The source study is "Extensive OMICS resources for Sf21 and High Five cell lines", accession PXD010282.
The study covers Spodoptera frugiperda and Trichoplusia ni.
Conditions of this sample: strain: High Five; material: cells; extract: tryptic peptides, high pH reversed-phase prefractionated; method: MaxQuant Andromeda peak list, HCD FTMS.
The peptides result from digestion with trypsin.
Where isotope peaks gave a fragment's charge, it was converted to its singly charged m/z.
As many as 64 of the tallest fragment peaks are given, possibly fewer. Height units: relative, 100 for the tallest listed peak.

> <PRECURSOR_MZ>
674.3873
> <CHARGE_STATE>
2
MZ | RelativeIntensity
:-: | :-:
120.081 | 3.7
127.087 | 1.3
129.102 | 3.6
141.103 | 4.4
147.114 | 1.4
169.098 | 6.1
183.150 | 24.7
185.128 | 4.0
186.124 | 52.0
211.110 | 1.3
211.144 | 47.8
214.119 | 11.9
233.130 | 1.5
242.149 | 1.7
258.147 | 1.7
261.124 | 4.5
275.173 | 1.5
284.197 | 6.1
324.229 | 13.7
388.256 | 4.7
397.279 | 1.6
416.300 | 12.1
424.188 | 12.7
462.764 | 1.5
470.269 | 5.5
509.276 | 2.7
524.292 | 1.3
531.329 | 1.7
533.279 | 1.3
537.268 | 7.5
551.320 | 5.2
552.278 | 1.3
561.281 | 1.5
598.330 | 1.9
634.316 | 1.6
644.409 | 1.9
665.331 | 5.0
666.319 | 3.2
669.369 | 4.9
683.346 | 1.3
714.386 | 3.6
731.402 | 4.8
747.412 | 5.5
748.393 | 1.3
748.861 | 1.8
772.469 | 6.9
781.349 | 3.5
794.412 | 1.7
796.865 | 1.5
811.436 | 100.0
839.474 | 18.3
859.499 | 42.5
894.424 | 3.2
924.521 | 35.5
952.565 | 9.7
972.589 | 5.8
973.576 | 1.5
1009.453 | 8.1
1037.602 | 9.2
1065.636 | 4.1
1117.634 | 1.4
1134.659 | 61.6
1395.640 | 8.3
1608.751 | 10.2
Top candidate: NVPLLPYYLQK
Certainty: 99%
Modifications: none; Bonds covered: 9 of 10; Taxon: Trichoplusia ni; Precursor neutral mass: 1346.760 Da
Annotated peaks: {"129.102": "y(1)-H2O", "147.114": "y(1)", "183.150": "internal-PL-CO", "186.124": "a(2)", "211.144": "internal-PL", "214.119": "b(2)", "233.130": "internal-PY-CO", "242.149": "internal-LQ", "258.147": "y(2)-NH3", "261.124": "internal-PY", "275.173": "y(2)", "324.229": "internal-PLL", "388.256": "y(3)", "424.188": "internal-PYY", "462.764": "y(7)(2+)", "537.268": "internal-LPYY", "551.320": "y(4)", "665.331": "internal-PYYLQ", "714.386": "y(5)", "747.412": "internal-PLLPYY", "794.412": "y(6)-NH3", "811.436": "y(6)", "924.521": "y(7)", "1037.602": "y(8)", "1117.634": "y(9)-NH3", "1134.659": "y(9)"}